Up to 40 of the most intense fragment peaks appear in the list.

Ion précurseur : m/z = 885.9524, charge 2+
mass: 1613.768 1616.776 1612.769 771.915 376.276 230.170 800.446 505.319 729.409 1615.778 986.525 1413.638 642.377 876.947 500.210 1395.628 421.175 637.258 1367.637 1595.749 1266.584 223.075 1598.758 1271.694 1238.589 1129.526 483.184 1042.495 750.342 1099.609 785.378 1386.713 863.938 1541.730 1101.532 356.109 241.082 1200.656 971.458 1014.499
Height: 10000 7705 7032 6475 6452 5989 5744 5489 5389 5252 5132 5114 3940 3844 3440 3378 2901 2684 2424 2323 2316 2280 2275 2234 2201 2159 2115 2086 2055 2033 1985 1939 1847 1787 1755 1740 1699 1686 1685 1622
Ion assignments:
y11++	771.92
y1+	376.28
tag ion	230.17
y5+	800.45
y2+	505.32
y4+	729.41
y6+	986.53
y3+	642.38
precursor-H2O++	876.95
b4+	500.21
b12+	1395.63
a12+	1367.64
b11+	1266.58
y9+	1271.69
a11+	1238.59
b10+	1129.53
b4-NH3+	483.18
b9+	1042.50
y7+	1099.61
b7+	785.38
y10+	1386.71
a10+	1101.53
y8+	1200.66
b8+	971.46
a9+	1014.50
Rank 1: [Acetyl]-ADRDATLWASHEK[TMT6plex] [very high]
Modified residues: acetylation on the N-terminus and a TMT 6/10/11-plex tag on K13
Elemental formula: C74[13C]4H120N21[15N]O25
Calculated mass: 1769.8900 Da
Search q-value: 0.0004
Observed mass: 1769.890 Da
Order not shown by the fragments: A1-D2

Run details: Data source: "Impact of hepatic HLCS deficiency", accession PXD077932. Organism: Mus musculus. Conditions of this sample: run type: fraction series; material: liver; genotype: Hlcs floxed; time: 24 h fasted; tmt mix: eGFP-injected control and iCre-injected Hlcs liver knockout; fraction: 23. Proteolytic enzyme: trypsin. Mass spectrometer Orbitrap Fusion Lumos, fragmentation HCD.